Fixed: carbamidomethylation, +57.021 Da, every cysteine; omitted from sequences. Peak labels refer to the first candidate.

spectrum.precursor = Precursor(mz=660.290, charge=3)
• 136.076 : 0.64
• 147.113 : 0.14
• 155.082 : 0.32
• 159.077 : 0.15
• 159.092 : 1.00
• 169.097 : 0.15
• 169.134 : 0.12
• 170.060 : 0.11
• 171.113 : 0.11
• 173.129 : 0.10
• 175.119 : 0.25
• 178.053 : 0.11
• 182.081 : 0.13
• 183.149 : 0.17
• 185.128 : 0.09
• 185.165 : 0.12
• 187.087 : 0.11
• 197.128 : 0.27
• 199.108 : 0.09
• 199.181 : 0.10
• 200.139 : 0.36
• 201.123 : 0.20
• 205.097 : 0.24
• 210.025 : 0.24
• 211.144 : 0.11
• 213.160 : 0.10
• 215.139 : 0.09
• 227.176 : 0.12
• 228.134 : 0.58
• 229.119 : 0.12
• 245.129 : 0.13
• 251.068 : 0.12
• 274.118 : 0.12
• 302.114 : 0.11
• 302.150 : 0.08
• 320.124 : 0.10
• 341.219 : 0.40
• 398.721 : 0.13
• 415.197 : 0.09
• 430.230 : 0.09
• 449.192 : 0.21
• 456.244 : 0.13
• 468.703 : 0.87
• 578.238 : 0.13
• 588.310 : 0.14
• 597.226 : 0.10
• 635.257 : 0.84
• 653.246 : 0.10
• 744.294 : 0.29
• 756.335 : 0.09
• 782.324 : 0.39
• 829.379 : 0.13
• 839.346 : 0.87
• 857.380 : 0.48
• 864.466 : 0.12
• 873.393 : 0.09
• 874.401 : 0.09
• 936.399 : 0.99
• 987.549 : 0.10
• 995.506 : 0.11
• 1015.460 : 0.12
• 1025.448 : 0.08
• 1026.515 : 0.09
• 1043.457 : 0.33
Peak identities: 155.082 = int PG; 159.077 = b2; 159.092 = imm(W); 175.119 = y1; 205.097 = int GF; 302.150 = int PGF; 449.192 = y3; 468.703 = y8++; 578.238 = y4; 597.226 = b6; 635.257 = y5; 744.294 = b7; 782.324 = y6; 829.379 = a8; 839.346 = y7; 857.380 = b8; 936.399 = y8; 1015.460 = a9; 1025.448 = b9-H2O; 1043.457 = b9
Top candidate: TGEDGHFLWPGFGENCR (high)
PTMs: only the fixed ones
Calculated mass: 1977.8428 Da
Explained intensity: 54%
Bonds covered: 11 of 16
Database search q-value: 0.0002
From protein: phosphoenolpyruvate carboxykinase (GTP) (PLOB_00004381, A0ABN8QBF0)
Location: 522-538
Organism: Porites lobata
Residues the ladder does not order: T1-G2, E3-H6, N15-C16

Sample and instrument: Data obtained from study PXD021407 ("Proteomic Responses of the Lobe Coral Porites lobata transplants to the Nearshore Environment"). Material from Porites lobata was analysed. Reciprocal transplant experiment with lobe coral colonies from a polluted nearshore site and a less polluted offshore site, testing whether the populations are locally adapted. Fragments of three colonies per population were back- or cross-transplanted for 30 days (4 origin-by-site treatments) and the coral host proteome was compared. Sample details: material: coral fragment; extract: host S9 post-mitochondrial protein fraction, tryptic digest. For digestion, trypsin was used. Recorded with HCD fragmentation (instrument: Q Exactive).